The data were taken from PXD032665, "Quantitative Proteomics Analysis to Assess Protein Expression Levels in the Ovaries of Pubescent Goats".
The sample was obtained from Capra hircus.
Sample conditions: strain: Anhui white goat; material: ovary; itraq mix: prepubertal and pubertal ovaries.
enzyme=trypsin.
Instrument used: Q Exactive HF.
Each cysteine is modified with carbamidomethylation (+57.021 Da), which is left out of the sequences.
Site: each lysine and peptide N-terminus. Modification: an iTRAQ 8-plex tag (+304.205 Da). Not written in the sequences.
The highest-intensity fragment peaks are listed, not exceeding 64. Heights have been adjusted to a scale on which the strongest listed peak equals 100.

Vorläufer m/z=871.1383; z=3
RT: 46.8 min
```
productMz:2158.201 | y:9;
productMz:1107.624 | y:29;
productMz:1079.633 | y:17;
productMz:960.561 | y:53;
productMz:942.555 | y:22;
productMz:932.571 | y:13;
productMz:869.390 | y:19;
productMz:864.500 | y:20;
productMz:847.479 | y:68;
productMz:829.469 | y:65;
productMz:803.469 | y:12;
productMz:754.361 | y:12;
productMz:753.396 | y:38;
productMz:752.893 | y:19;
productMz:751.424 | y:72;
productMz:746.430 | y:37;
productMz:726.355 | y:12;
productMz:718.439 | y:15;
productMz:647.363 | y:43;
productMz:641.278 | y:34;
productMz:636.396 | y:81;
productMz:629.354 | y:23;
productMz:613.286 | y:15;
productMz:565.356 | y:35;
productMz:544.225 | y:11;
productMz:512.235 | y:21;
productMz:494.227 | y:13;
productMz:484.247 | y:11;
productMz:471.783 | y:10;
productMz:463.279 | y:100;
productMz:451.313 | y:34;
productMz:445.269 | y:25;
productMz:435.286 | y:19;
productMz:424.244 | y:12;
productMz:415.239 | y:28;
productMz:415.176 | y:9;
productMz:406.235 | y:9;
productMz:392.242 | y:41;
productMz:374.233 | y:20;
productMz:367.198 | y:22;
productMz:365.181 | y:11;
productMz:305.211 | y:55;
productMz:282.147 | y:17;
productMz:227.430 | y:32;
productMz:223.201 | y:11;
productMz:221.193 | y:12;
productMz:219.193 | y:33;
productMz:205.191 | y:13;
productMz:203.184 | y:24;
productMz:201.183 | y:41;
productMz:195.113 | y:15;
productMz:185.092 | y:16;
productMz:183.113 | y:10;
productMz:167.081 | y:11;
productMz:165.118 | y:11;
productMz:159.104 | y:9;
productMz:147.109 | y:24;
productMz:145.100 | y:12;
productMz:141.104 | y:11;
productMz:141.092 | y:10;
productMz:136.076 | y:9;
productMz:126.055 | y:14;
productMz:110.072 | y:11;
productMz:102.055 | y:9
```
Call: SAPSVTLFPPSTEELN(+0.98)ANK
Confidence: confident
Modifications: deamidation on N16; Molecular formula: C102[13C]14H187N27[15N]2O38; Monoisotopic mass: 2610.4002 Da; Precursor mass error: -2.7 ppm; Intensity explained: 65%; Bonds covered: 12 of 18; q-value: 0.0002; Measured neutral mass: 2610.393 Da; Order not shown by the fragments: P3-S4, P9-E14
Peak labels: y1+ = 451.313, y2+ = 565.356, y3+ = 636.396, y4+ = 751.424, y5+ = 864.500, y11++ = 752.893, b1+ = 392.242, b2+ = 463.279, b4+ = 647.363, b5+ = 746.430, b6+ = 847.479, b7+ = 960.561, b8+ = 1107.624, y5-NH3++ = 424.244, b2-H2O+ = 445.269, b4-H2O+ = 629.354, b6-H2O+ = 829.469, b7-H2O+ = 942.555, a2+ = 435.286, a5+ = 718.439, a7+ = 932.571, a8+ = 1079.633, int. PS-H2O = 167.081, int. PS = 185.092, int. PP = 195.113, int. PPSTE = 512.235, int. PSTEE = 544.225, int. PPSTEE = 641.278, imm. E = 102.055, cleaved tag = 305.211